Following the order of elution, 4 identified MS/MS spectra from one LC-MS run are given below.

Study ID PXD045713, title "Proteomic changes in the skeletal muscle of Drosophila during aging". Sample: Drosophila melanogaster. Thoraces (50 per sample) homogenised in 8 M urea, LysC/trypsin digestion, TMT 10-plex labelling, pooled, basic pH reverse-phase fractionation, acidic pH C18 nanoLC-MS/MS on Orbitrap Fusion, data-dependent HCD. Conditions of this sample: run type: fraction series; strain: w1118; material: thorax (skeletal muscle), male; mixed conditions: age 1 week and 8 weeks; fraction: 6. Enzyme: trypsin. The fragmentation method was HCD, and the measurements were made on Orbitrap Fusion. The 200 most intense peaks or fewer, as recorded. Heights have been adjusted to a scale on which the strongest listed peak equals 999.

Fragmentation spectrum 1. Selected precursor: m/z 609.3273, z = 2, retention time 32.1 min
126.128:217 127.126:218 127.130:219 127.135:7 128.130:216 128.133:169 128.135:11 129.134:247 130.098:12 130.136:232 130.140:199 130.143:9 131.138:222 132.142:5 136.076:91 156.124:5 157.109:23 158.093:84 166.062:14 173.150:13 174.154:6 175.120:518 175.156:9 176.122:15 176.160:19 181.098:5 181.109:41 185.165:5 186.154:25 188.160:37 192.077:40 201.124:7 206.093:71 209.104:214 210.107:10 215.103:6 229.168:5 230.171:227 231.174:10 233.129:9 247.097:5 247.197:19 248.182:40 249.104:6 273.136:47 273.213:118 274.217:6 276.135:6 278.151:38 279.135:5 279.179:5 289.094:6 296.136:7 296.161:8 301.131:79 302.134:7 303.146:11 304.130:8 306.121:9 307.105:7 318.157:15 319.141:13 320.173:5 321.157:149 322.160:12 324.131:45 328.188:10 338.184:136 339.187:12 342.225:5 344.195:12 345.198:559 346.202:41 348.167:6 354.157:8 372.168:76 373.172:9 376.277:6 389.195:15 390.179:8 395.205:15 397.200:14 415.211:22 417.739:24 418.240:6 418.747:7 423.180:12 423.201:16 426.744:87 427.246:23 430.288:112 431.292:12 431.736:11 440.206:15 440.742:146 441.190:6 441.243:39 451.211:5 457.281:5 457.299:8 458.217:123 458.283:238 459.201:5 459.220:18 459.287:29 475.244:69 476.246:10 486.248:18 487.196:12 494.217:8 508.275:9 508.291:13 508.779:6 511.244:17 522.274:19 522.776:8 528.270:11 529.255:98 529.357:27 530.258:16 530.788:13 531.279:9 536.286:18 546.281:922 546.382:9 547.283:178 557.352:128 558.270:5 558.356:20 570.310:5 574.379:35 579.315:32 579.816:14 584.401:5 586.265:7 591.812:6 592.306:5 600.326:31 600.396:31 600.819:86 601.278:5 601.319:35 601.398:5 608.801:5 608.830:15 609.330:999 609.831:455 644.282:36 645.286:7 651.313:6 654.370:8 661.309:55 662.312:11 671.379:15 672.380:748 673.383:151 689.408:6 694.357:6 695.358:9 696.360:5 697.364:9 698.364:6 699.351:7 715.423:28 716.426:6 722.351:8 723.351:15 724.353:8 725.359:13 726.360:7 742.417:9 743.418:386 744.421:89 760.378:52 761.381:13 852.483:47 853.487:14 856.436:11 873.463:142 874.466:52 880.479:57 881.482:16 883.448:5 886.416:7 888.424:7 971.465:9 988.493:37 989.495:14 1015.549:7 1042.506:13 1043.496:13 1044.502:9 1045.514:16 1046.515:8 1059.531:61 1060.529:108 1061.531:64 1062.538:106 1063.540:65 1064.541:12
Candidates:
#1 (tmt)-DIVDAHYR, probability 0.99
Precursor mass error: -0.2 ppm; Cleavages seen: 7 of 7
Fragment assignments:
tag reporter: 126.128
tag reporter: 127.126
tag reporter: 127.130
tag reporter: 127.135
tag reporter: 128.130
tag reporter: 128.133
tag reporter: 128.135
tag reporter: 129.134
tag reporter: 130.136
tag reporter: 130.140
tag reporter: 130.143
tag reporter: 131.138
tag reporter iso1: 132.142
Y immonium: 136.076
y1-H2O: 157.109
y1-NH3: 158.093
y1: 175.120
y1 iso1: 176.122
internal-AH-CO: 181.109
internal-AH: 209.104
internal-AH iso1: 210.107
internal-VD: 215.103
intact tag: 230.171
intact tag iso1: 231.174
internal-HY-CO: 273.136
internal-HY: 301.131
internal-HY iso1: 302.134
y2-H2O: 320.173
y2-NH3: 321.157
y2-NH3 iso1: 322.160
internal-DAH: 324.131
internal-IVD: 328.188
y2: 338.184
y2 iso1: 339.187
b1: 345.198
b1 iso1: 346.202
internal-AHY: 372.168
internal-AHY iso1: 373.172
internal-VDAH: 423.201
a2: 430.288
a2 iso1: 431.292
b6-H2O++: 431.736
b6++: 440.742
b6++ iso1: 441.243
y3-NH3: 458.217
b2: 458.283
y3-NH3 iso1: 459.220
b2 iso1: 459.287
y3: 475.244
y3 iso1: 476.246
internal-DAHY: 487.196
b7++: 522.274
b7++ iso1: 522.776
y4-H2O: 528.270
y4-NH3: 529.255
a3: 529.357
y4-NH3 iso1: 530.258
y4: 546.281
y4 iso1: 547.283
b3: 557.352
b3 iso1: 558.356
p-H2O++: 600.326
p-NH3++: 600.819
p-NH3++ iso1: 601.319
p++: 609.330
p++ iso1: 609.831
y5-NH3: 644.282
y5-NH3 iso1: 645.286
b4-H2O: 654.370
y5: 661.309
y5 iso1: 662.312
b4: 672.380
b4 iso1: 673.383
a5: 715.423
a5 iso1: 716.426
b5: 743.418
b5 iso1: 744.421
y6: 760.378
y6 iso1: 761.381
a6: 852.483
a6 iso1: 853.487
y7-NH3: 856.436
y7: 873.463
y7 iso1: 874.466
b6: 880.479
b6 iso1: 881.482

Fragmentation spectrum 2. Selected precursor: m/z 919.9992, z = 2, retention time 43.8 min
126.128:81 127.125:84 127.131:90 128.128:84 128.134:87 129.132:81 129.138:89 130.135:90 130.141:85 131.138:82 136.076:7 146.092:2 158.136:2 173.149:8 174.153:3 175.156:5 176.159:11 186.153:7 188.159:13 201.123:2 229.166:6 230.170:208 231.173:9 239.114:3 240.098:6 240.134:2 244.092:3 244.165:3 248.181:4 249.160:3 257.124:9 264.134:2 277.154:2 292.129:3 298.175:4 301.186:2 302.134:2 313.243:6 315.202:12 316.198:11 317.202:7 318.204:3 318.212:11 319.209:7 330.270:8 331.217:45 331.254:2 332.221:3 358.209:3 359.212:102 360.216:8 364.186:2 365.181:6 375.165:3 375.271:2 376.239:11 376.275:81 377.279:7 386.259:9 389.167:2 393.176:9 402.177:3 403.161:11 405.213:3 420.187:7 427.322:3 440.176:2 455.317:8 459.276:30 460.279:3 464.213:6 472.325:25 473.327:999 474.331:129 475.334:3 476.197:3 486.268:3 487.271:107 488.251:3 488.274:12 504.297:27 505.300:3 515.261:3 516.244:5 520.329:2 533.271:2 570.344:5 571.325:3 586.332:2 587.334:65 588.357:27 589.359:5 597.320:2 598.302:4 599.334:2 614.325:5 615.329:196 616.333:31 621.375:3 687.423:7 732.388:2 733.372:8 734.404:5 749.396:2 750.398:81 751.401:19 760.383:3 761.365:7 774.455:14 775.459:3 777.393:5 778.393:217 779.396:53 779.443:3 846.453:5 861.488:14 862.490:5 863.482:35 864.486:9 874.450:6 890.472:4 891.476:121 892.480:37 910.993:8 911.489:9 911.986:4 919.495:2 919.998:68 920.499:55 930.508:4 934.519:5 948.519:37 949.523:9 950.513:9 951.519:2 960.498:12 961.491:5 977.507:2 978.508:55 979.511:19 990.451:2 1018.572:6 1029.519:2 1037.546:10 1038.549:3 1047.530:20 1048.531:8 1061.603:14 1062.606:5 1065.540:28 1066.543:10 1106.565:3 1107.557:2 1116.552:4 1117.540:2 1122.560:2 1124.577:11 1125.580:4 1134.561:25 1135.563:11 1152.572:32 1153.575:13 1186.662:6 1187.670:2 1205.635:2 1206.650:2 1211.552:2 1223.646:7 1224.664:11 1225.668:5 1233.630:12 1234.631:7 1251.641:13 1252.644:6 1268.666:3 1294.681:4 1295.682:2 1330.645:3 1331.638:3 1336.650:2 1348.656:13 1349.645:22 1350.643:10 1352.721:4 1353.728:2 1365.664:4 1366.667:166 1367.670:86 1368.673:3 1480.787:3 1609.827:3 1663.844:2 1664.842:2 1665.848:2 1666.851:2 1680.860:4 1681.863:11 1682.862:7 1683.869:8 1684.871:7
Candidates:
#1 (tmt)-EQQYISSSVDPK(tmt), probability 0.99
Precursor mass error: +0.6 ppm; Cleavages seen: 11 of 11; Taxon: Drosophila melanogaster
Fragment assignments:
tag reporter: 126.128
tag reporter: 127.125
tag reporter: 127.131
tag reporter: 128.128
tag reporter: 128.134
tag reporter: 129.132
tag reporter: 129.138
tag reporter: 130.135
tag reporter: 130.141
tag reporter: 131.138
Y immonium: 136.076
internal-IS: 201.123
intact tag: 230.170
intact tag iso1: 231.173
internal-YI-CO: 249.160
internal-QQ: 257.124
internal-QY-CO: 264.134
internal-YI: 277.154
internal-QY: 292.129
internal-SVD: 302.134
a1: 331.217
a1 iso1: 332.221
b1: 359.212
b1 iso1: 360.216
internal-YIS: 364.186
y1: 376.275
y1 iso1: 377.279
internal-SSVD: 389.167
internal-QYI: 405.213
internal-QQY: 420.187
y2-H2O: 455.317
a2: 459.276
a2 iso1: 460.279
y2: 473.327
y2 iso1: 474.331
y2 iso2: 475.334
b2: 487.271
b2 iso1: 488.274
internal-QQYI: 533.271
y3-H2O: 570.344
y3-NH3: 571.325
a3: 587.334
y3: 588.357
y3 iso1: 589.359
b3-H2O: 597.320
b3-NH3: 598.302
b3: 615.329
b3 iso1: 616.333
y4: 687.423
y11-NH3++: 732.388
a4: 750.398
a4 iso1: 751.401
b4-H2O: 760.383
b4-NH3: 761.365
y5: 774.455
y5 iso1: 775.459
b4: 778.393
b4 iso1: 779.396
y6: 861.488
y6 iso1: 862.490
a5: 863.482
a5 iso1: 864.486
b5-NH3: 874.450
b5: 891.476
b5 iso1: 892.480
p-H2O++: 910.993
p-H2O++ iso1: 911.489
p-H2O++ iso2: 911.986
p++: 919.998
p++ iso1: 920.499
y7-H2O: 930.508
y7: 948.519
y7 iso1: 949.523
a6: 950.513
a6 iso1: 951.519
b6-H2O: 960.498
b6: 978.508
b6 iso1: 979.511
a7: 1037.546
a7 iso1: 1038.549
b7-H2O: 1047.530
b7-H2O iso1: 1048.531
y8: 1061.603
y8 iso1: 1062.606
b7: 1065.540
b7 iso1: 1066.543
a8: 1124.577
a8 iso1: 1125.580
b8-H2O: 1134.561
b8-H2O iso1: 1135.563
b8: 1152.572
b8 iso1: 1153.575
a9: 1223.646
y9: 1224.664
y9 iso1: 1225.668
b9-H2O: 1233.630
b9-H2O iso1: 1234.631
b9: 1251.641
b9 iso1: 1252.644
b10-H2O: 1348.656
b10-NH3: 1349.645
b10-NH3 iso1: 1350.643
y10: 1352.721
y10 iso1: 1353.728
b10: 1366.667
b10 iso1: 1367.670
b10 iso2: 1368.673
y11: 1480.787

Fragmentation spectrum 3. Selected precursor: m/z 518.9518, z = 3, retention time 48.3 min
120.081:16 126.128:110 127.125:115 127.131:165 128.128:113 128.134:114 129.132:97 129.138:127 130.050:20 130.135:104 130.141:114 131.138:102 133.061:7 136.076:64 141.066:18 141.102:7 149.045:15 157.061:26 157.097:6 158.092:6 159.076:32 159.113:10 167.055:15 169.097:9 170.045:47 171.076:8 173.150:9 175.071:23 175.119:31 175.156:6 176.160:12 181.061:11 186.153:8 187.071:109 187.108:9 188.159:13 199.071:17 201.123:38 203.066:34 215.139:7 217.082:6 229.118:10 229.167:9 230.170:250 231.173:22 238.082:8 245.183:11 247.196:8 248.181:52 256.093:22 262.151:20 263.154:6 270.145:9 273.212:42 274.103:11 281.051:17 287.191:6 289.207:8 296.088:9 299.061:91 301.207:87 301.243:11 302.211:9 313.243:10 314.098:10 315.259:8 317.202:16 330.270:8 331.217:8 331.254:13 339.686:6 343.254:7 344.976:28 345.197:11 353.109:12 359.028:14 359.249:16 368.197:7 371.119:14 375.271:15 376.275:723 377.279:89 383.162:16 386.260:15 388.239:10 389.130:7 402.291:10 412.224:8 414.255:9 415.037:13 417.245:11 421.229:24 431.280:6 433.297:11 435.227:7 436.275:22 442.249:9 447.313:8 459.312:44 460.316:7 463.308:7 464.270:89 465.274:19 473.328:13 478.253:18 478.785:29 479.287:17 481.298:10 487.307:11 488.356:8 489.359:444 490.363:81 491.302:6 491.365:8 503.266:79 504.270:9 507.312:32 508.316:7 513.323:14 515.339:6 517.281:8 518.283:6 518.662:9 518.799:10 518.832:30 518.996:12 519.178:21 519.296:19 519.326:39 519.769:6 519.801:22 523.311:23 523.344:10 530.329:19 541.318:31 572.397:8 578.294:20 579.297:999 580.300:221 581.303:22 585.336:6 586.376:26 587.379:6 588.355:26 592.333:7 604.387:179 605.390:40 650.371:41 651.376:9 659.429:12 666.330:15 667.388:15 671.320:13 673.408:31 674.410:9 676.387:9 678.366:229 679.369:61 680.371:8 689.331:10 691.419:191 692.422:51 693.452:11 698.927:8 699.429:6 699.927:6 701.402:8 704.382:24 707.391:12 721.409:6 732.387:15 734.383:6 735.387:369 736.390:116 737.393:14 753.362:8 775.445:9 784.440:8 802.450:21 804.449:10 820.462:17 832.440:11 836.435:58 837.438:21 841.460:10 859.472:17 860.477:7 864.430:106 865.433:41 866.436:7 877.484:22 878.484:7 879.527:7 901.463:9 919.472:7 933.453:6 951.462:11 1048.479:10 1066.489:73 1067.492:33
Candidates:
#1 (tmt)-AYDVGESDLK(tmt), probability 0.99
Precursor mass error: -0.5 ppm; Cleavages seen: 9 of 9; Taxon: Drosophila melanogaster
Fragment assignments:
tag reporter: 126.128
tag reporter: 127.125
tag reporter: 127.131
tag reporter: 128.128
tag reporter: 128.134
tag reporter: 129.132
tag reporter: 129.138
tag reporter: 130.135
tag reporter: 130.141
tag reporter: 131.138
Y immonium: 136.076
internal-VG: 157.097
internal-GE-CO: 159.076
internal-SD-CO: 175.071
internal-GE: 187.071
internal-ES-H2O: 199.071
internal-DL-CO: 201.123
internal-SD: 203.066
internal-ES: 217.082
internal-DL: 229.118
intact tag: 230.170
intact tag iso1: 231.173
y2++: 245.183
internal-GES-H2O: 256.093
a1: 273.212
internal-GES: 274.103
b1: 301.207
b1 iso1: 302.211
y1-NH3: 359.249
y1: 376.275
y1 iso1: 377.279
internal-GESD: 389.130
a2: 436.275
b2: 464.270
b2 iso1: 465.274
y2: 489.359
y2 iso1: 490.363
y2 iso2: 491.365
b3: 579.297
b3 iso1: 580.300
b3 iso2: 581.303
y3-H2O: 586.376
y3-H2O iso1: 587.379
y3: 604.387
y3 iso1: 605.390
a4: 650.371
a4 iso1: 651.376
y4-H2O: 673.408
y4-H2O iso1: 674.410
b4: 678.366
b4 iso1: 679.369
b4 iso2: 680.371
y4: 691.419
y4 iso1: 692.422
a5: 707.391
b5: 735.387
b5 iso1: 736.390
b5 iso2: 737.393
y5-H2O: 802.450
y5: 820.462
a6: 836.435
a6 iso1: 837.438
y6-H2O: 859.472
y6-H2O iso1: 860.477
b6: 864.430
b6 iso1: 865.433
b6 iso2: 866.436
y6: 877.484
y6 iso1: 878.484
b7-H2O: 933.453
b7: 951.462
b8-H2O: 1048.479
b8: 1066.489
b8 iso1: 1067.492

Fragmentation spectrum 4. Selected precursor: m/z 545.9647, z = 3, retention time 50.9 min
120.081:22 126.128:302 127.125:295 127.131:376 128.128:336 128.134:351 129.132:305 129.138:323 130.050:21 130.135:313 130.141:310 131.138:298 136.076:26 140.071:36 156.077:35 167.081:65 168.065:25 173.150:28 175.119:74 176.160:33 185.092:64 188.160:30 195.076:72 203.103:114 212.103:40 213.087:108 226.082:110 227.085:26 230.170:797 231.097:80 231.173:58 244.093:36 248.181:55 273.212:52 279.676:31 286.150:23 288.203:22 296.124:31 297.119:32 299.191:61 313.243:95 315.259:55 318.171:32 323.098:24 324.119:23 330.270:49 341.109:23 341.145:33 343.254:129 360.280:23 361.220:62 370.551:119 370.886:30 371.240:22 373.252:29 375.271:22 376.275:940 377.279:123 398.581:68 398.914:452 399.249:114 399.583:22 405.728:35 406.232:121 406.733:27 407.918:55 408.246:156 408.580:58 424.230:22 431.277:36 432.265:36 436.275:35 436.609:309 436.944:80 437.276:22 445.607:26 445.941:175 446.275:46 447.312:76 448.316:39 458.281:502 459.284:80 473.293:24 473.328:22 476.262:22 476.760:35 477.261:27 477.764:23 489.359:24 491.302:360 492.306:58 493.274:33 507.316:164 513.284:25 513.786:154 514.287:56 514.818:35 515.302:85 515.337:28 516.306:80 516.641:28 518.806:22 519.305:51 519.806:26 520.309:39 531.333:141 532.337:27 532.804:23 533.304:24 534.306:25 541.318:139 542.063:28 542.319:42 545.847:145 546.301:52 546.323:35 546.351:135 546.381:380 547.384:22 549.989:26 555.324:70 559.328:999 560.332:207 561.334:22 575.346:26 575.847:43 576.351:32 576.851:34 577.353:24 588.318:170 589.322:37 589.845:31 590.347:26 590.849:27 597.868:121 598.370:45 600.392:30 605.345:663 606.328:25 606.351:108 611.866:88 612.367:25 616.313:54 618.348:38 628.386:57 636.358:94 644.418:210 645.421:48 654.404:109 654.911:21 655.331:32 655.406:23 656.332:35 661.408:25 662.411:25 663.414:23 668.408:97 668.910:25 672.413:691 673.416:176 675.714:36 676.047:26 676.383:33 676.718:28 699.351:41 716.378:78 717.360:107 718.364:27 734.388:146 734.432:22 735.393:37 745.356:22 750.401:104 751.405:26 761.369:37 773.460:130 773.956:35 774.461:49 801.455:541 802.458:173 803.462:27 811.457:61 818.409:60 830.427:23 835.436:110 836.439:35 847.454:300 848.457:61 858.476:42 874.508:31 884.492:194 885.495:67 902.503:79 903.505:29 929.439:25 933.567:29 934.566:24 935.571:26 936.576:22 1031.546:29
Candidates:
#1 (tmt)-LDTLETENDK(tmt), probability 0.99
Precursor mass error: -2.8 ppm; Cleavages seen: 9 of 9; Taxon: Drosophila melanogaster
Fragment assignments:
tag reporter: 126.128
tag reporter: 127.125
tag reporter: 127.131
tag reporter: 128.128
tag reporter: 128.134
tag reporter: 129.132
tag reporter: 129.138
tag reporter: 130.135
tag reporter: 130.141
tag reporter: 131.138
internal-ET-CO: 203.103
internal-ET-H2O: 213.087
internal-EN-H2O: 226.082
internal-EN-H2O iso1: 227.085
intact tag: 230.170
internal-ET: 231.097
intact tag iso1: 231.173
internal-EN: 244.093
a1: 315.259
b1: 343.254
y1: 376.275
y1 iso1: 377.279
b2: 458.281
b2 iso1: 459.284
y2-H2O: 473.293
y2: 491.302
y2 iso1: 492.306
a3: 531.333
a3 iso1: 532.337
b3-H2O: 541.318
b3-H2O iso1: 542.319
b3: 559.328
b3 iso1: 560.332
b3 iso2: 561.334
y3-NH3: 588.318
y3-NH3 iso1: 589.322
y3: 605.345
y3 iso1: 606.351
a4: 644.418
a4 iso1: 645.421
b4-H2O: 654.404
b4-H2O iso1: 655.406
b4: 672.413
b4 iso1: 673.416
y4-H2O: 716.378
y4-NH3: 717.360
y4-NH3 iso1: 718.364
y4: 734.388
y4 iso1: 735.393
a5: 773.460
a5 iso1: 774.461
b5: 801.455
b5 iso1: 802.458
b5 iso2: 803.462
y5-NH3: 818.409
y5: 835.436
y5 iso1: 836.439
a6: 874.508
b6-H2O: 884.492
b6-H2O iso1: 885.495
b6: 902.503
b6 iso1: 903.505
b7: 1031.546